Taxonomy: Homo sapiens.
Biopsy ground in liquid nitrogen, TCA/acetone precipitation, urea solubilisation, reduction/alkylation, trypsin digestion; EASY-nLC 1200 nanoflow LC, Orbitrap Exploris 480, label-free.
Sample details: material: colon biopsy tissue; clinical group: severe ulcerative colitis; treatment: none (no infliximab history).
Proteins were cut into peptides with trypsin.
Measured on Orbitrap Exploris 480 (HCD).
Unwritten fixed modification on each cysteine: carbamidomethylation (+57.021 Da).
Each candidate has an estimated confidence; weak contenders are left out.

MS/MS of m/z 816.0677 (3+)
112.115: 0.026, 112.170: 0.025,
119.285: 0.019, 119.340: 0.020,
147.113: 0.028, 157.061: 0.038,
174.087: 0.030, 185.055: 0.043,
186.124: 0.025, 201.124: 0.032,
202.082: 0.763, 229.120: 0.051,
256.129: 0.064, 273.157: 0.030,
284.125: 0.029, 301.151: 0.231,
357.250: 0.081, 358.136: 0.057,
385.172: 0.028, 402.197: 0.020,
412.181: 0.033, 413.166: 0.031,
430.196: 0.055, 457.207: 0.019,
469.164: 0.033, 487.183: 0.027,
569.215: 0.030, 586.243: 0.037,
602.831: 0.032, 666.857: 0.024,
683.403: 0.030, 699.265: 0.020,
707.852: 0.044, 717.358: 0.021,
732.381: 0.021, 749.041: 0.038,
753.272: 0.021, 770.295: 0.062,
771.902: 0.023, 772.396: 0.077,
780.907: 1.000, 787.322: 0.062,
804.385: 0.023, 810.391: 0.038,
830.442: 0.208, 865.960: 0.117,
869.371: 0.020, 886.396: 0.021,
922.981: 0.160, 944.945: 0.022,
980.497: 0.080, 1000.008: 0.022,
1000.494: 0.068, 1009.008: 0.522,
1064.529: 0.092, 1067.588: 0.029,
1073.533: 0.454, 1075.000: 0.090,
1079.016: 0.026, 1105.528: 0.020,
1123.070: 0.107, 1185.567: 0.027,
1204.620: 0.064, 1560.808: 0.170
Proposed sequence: SNVEGDNAVPMQHNNRPTQPLK (prob. 99%)
Chemical formula: C101H164N34O35S
Monoisotopic mass: 2445.1819 Da
Share of listed intensity explained: 87%
Backbone bonds with an ion: 15 of 21
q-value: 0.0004
Species: Homo sapiens
Observed mass: 2445.181 Da
Termini: one end was not made by the enzyme
Assigned peaks: 147.113 y1 | 357.250 y3 | 683.403 y6 | 1067.588 y9 | 602.831 y10^2 | 666.857 y11^2 | 732.381 y12^2 | 1560.808 y13 | 780.907 y13^2 | 830.442 y14^2 | 865.960 y15^2 | 922.981 y16^2 | 980.497 y17^2 | 1009.008 y18^2 | 1073.533 y19^2 | 1123.070 y20^2 | 749.041 y20^3 | 202.082 b2 | 301.151 b3 | 430.196 b4 | 787.322 b8 | 886.396 b9 | 771.902 y13-18^2 | 772.396 y13-17^2 | 1000.008 y18-18^2 | 1000.494 y18-17^2 | 1064.529 y19-18^2 | 185.055 b2-17 | 284.125 b3-17 | 412.181 b4-18 | 413.166 b4-17 | 699.265 b7-17 | 770.295 b8-17 | 869.371 b9-17 | 174.087 a2 | 273.157 a3 | 402.197 a4 | 810.391 precursor-17^3 | 201.124 internal-VE-28 | 229.120 internal-VE | 358.136 internal-GDNA